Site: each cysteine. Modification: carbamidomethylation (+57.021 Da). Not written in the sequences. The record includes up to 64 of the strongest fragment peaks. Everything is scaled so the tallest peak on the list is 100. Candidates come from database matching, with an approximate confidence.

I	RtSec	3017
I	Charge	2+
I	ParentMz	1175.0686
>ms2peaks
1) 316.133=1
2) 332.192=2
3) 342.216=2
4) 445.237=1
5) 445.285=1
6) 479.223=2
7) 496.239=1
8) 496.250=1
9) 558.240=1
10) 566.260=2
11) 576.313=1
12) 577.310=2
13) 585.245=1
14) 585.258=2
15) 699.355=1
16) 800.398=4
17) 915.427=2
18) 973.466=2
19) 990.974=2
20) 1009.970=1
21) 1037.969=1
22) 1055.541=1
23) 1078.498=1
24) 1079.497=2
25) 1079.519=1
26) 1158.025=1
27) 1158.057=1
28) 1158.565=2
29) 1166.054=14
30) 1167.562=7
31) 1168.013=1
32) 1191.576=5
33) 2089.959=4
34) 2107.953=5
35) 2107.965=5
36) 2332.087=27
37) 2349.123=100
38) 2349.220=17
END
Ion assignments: 332.19 -> y3, 445.29 -> y4, 576.31 -> y5, 800.40 -> y7, 915.43 -> y8, 1078.50 -> y9, 1191.58 -> y10, 2107.97 -> y18, 1158.57 -> b10, 2089.96 -> y18-H2O, 496.25 -> b5-H2O, 342.22 -> a3, 1166.05 -> prec-H2O++
Putative IDs:
1. QIQSGSLEEWLYDSHMIANK 90%
Modifications: none
Chemical formula: C103H157N27O34S
Monoisotopic mass: 2348.1107 Da
Error: +5.1 ppm
Bond coverage: 8 of 19
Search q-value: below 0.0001
Organism: Chryseobacterium nematophagum
Precursor neutral mass: 2348.123 Da
Stretches of unproven order: Q1-I2, Q3-W10, S14-H15, A18-K20

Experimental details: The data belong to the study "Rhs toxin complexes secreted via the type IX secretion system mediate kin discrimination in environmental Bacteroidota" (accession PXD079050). Sample from Chryseobacterium nematophagum. Sample details: material: culture supernatant (secreted proteins); genotype: wild type; time: overnight culture; extract: TCA precipitation. Peptides were produced with trypsin as the protease. MS used: timsTOF HT.